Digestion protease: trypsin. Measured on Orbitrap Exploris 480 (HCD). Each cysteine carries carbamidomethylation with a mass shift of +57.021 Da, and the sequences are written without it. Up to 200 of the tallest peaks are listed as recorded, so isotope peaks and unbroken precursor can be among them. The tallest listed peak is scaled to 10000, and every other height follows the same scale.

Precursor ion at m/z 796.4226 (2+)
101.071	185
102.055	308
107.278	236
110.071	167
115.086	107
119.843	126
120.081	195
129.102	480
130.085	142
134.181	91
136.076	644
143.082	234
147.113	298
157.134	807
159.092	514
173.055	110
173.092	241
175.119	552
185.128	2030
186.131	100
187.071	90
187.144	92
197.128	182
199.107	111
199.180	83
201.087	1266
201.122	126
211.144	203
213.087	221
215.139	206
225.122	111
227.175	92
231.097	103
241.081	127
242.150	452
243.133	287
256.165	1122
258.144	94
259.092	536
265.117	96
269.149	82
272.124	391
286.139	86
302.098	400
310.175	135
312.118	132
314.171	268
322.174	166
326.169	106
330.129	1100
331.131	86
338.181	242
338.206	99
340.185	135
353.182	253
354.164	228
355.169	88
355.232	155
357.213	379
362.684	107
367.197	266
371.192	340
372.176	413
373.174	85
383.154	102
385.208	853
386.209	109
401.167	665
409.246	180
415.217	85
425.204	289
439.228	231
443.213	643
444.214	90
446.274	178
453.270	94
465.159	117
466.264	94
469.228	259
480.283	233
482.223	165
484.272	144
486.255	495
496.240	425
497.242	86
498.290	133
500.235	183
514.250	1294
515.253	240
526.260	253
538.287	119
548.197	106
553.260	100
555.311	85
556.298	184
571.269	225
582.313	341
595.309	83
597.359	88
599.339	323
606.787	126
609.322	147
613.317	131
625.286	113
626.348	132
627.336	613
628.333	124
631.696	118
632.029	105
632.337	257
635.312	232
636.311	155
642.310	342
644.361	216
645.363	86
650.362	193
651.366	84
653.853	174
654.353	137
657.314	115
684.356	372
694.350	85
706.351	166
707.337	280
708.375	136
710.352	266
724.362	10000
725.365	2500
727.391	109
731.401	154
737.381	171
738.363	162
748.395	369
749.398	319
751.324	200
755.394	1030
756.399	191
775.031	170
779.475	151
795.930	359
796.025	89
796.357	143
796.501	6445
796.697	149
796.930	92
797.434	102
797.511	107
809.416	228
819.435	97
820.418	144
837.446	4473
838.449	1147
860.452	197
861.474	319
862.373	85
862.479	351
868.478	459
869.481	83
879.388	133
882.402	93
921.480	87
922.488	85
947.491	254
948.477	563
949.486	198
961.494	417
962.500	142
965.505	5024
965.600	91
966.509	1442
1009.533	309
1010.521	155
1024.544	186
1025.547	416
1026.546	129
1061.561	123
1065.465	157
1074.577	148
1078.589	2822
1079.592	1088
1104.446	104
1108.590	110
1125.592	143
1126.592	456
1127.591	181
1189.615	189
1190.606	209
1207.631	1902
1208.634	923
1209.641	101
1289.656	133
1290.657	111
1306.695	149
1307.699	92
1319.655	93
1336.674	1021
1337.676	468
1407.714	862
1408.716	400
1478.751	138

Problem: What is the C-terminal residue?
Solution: That is arginine (R).

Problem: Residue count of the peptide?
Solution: A total of 14 residues.

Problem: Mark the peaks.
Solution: 101.071 (immonium Q); 102.055 (immonium E); 115.086 (internal AA-CO); 136.076 (immonium Y); 143.082 (internal AA); 157.134 (a2); 173.092 (internal AE-CO); 175.119 (y1); 185.128 (b2); 186.131 (b2 M+1); 199.107 (internal PT); 201.087 (internal AE); 211.144 (internal LP); 215.139 (internal EL-CO); 225.122 (internal EL-H2O); 231.097 (internal EE-CO); 241.081 (internal EE-H2O); 242.150 (internal LQ); 243.133 (internal EL); 256.165 (b3); 259.092 (internal EE); 265.117 (internal TY); 272.124 (internal AAE); 286.139 (internal PTS); 312.118 (internal AEE-H2O); 330.129 (internal AEE); 331.131 (internal AEE M+1); 338.181 (y2); 353.182 (internal ELQ-H2O); 354.164 (internal EEL-H2O); 355.169 (internal EEL-H2O M+1); 355.232 (internal LQL); 357.213 (a4); 367.197 (b4-H2O); 371.192 (internal ELQ); 372.176 (internal EEL); 385.208 (b4); 386.209 (b4 M+1); 401.167 (internal AAEE); 439.228 (y3); 443.213 (internal AEEL); 444.214 (internal AEEL M+1); 486.255 (a5); 496.240 (b5-H2O); 497.242 (b5-H2O M+1); 500.235 (internal EELQ); 514.250 (b5); 515.253 (b5 M+1); 526.260 (y4); 595.309 (y10-H2O²⁺); 599.339 (a6); 609.322 (b6-H2O); 627.336 (b6); 706.351 (y6-H2O); 707.337 (y6-NH3); 724.362 (y6); 725.365 (y6 M+1); 737.381 (b7-H2O); 738.363 (b7-NH3); 755.394 (b7); 756.399 (b7 M+1); 819.435 (y7-H2O); 820.418 (y7-NH3); 837.446 (y7); 838.449 (y7 M+1); 868.478 (b8); 869.481 (b8 M+1); 947.491 (y8-H2O); 948.477 (y8-NH3); 949.486 (y8-NH3 M+1); 965.505 (y8); 966.509 (y8 M+1); 1061.561 (y9-NH3); 1078.589 (y9); 1079.592 (y9 M+1); 1189.615 (y10-H2O); 1190.606 (y10-NH3); 1207.631 (y10); 1208.634 (y10 M+1); 1209.641 (y10 M+2); 1319.655 (y11-NH3); 1336.674 (y11); 1337.676 (y11 M+1); 1407.714 (y12); 1408.716 (y12 M+1); 1478.751 (y13)

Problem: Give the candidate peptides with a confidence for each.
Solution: LAAEELQLPTSTYR
Conf.: 99%

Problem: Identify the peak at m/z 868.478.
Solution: You are looking at b8 at m/z 868.478, which corresponds to the first 8 residues (LAAEELQL), charge 1+.

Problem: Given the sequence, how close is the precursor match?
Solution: The theoretical value, m/z 796.4199, yields a relative error of +3.3 ppm.

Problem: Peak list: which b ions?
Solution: b2, b3, b4, b5, b6, b7 and b8.

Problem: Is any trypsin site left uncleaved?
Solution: It has none.